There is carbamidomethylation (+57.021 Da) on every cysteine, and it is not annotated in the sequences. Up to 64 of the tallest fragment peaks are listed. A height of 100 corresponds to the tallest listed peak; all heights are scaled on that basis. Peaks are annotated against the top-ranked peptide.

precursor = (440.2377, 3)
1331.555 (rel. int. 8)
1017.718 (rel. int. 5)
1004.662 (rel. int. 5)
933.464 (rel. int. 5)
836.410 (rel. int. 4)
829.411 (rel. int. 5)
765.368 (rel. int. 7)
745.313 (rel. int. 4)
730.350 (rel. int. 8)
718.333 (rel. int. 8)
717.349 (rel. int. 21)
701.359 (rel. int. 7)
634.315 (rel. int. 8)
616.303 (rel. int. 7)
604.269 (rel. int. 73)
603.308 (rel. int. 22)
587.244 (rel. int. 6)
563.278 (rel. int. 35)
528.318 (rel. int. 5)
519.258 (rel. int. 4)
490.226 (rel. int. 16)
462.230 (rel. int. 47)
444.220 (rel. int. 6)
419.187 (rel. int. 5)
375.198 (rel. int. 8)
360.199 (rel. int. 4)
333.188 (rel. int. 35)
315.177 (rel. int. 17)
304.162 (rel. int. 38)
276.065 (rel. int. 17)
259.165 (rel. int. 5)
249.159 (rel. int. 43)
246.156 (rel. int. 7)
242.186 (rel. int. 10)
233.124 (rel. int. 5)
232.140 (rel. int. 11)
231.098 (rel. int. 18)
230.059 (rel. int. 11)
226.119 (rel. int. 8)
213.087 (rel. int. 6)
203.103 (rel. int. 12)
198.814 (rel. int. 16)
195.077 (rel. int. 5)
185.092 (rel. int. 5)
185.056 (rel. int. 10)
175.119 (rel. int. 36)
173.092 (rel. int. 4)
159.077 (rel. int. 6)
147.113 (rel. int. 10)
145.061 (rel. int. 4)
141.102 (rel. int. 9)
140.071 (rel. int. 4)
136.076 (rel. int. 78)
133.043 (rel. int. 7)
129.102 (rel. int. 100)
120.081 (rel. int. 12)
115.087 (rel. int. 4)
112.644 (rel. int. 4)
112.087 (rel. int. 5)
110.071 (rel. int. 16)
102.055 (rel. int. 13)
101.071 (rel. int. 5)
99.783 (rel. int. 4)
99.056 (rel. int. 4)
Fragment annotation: 175.119 = y1 +R; 232.140 = y2 +G; 333.188 = y3 +T; 462.230 = y4 +E; 563.278 = y5 +T; 634.315 = y6 +A; 603.308 = y11++; 242.186 = b2 +LK; 315.177 = y3-H2O; 444.220 = y4-H2O; 616.303 = y6-H2O; 730.350 = y7-H2O; 829.411 = y8-H2O; 102.055 = Imm-E; 112.087 = Imm-R-NH3
Interpretation: LKTEVNATETGR
ID confidence: 0.99
PTMs: none
Calculated mass: 1317.6888 Da
Cleavages seen: 8 of 11
From protein: Protein CASP (A0A3Q0KFQ7)
Residues: 225-236
Probable co-eluting peptide: YLNDEAR, charge 2, m/z 440.71; its peaks: 246.156 = y2; 375.198 = y3; 490.226 = y4; 604.269 = y5; 717.349 = y6

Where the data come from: Organism(s): Schistosoma mansoni. Experimental condition: material: esophageal fragment; time: adult, 45 days after mouse infection. Proteins were cut into peptides with trypsin.